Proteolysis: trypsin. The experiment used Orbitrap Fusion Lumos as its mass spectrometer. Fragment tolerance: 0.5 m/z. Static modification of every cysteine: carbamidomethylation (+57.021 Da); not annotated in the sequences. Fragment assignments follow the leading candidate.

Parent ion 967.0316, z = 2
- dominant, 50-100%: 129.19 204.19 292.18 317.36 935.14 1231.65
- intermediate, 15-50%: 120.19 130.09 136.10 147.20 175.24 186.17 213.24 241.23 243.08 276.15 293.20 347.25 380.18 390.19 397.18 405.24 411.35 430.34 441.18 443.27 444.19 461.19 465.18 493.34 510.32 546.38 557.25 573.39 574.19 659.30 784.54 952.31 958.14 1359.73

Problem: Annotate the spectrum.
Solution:
147.20 y1 +K
204.19 y2 +G
317.36 y3 +L
430.34 y4 +I
659.30 y7 +GAT
1231.65 y13
1359.73 y14 +K
186.17 b2 +NA
243.08 b3 +G
390.19 b4 +M[Oxidation]
461.19 b5 +A
574.19 b6 +L
129.19 y1-H2O
443.27 b5-H2O
557.25 b6-NH3
546.38 a6
958.14 parent-H2O 2+
120.19 imm. F

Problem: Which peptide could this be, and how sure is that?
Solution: NAGM[Oxidation]ALKPGGTLFGATILGK [0.99]

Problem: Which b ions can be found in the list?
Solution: b2, b3, b4, b5 and b6.

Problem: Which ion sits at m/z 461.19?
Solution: The m/z 461.19 peak is b5, meaning the first 5 residues (NAGMA), charge 1+.